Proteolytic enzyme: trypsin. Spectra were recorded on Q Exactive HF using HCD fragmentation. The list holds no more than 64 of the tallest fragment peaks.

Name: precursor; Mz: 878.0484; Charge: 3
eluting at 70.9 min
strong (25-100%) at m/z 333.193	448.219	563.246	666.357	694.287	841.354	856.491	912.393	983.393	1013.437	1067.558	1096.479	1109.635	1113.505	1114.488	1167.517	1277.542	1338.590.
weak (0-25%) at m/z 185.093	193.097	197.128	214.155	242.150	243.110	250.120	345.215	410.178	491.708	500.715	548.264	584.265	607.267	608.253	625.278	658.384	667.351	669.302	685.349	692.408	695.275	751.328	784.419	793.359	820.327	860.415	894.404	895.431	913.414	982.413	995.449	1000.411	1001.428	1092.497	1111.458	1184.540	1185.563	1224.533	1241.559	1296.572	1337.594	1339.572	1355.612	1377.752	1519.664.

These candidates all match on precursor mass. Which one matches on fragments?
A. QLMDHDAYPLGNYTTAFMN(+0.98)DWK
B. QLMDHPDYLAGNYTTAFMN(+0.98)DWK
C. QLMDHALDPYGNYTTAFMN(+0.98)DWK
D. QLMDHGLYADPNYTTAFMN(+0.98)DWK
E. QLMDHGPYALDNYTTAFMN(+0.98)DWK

Selected: B, QLMDHPDYLAGNYTTAFMN(+0.98)DWK. b and y ions with a match: 14 for A, 18 for B, 14 for C, 13 for D and 13 for E.

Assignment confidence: secure
Peak assignments: a(2) at 214.155 | b(2) at 242.150 | int. AGN at 243.110 | y(2) at 333.193 | b(7)-H2O++ at 410.178 | y(3) at 448.219 | b(8)-H2O++ at 491.708 | b(8)++ at 500.715 | y(4) at 563.246 | b(10)-NH3++ at 584.265 | b(5)-H2O at 607.267 | b(5)-NH3 at 608.253 | b(5) at 625.278 | b(12)-H2O++ at 669.302 | y(5) at 694.287 | b(13)-NH3++ at 751.328 | b(7)-NH3 at 820.327 | y(6) at 841.354 | y(7) at 912.393 | b(8)-H2O at 982.413 | b(8)-NH3 at 983.393 | y(17)-H2O++ at 995.449 | b(8) at 1000.411 | y(8) at 1013.437 | b(9)-NH3 at 1096.479 | b(9) at 1113.505 | y(9) at 1114.488 | b(10)-NH3 at 1167.517 | b(10) at 1184.540 | b(11)-NH3 at 1224.533 | b(11) at 1241.559 | y(10) at 1277.542 | b(12)-H2O at 1337.594 | b(12)-NH3 at 1338.590 | b(12) at 1355.612 | y(13) at 1519.664